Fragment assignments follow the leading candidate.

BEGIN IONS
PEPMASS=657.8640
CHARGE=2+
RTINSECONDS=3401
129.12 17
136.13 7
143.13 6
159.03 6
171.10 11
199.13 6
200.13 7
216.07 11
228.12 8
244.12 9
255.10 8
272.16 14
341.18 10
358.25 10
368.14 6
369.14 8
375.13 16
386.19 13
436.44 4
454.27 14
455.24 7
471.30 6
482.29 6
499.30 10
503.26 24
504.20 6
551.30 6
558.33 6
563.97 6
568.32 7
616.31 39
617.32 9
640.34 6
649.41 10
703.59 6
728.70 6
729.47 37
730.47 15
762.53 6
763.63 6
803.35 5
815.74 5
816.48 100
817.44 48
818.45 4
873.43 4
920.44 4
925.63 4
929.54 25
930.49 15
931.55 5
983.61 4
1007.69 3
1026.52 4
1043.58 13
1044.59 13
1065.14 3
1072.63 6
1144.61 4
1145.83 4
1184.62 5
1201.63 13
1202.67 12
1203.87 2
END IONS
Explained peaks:
y3	375.13
y4	503.26
y5	616.31
y6	729.47
y7	816.48
y8	929.54
y10	1144.61
y11	1201.63
b2	171.10
b4	386.19
b5	499.30
y11-NH3	1184.62
b4-H2O	368.14
b4-NH3	369.14
b5-NH3	482.29
b6-H2O	568.32
a2	143.13
a3	244.12
a4	358.25
a5	471.30
a6	558.33
y2 or b3	272.16
y9 or b10	1043.58
y4 13C	504.20
y5 13C	617.32
y6 13C	730.47
y7 13C	817.44
y8 13C	930.49
y11 13C	1202.67
Top hit: IGTNLSLIQCPR
ID confidence: 99%
Modified residues: none
Chemical formula: C56H99N17O17S
Error: +0.7 ppm
Matched intensity: 68%
Backbone bonds with an ion: 8 of 11
Protein match: Mitochondrial fission regulator 1 (Mtfr1, Q99MB2)
Residues: 40-51

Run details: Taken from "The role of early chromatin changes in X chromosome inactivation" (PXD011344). The sample is from Mus musculus. The sample: strain: TX1072 female embryonic stem cell line or derived clone; material: embryonic stem cell nuclear extract; extract: anti-FLAG immunoprecipitation, on-bead digest. The protease used was trypsin. Fragmentation by HCD; spectra measured on Orbitrap Fusion. Fragment tolerance: 0.5 m/z.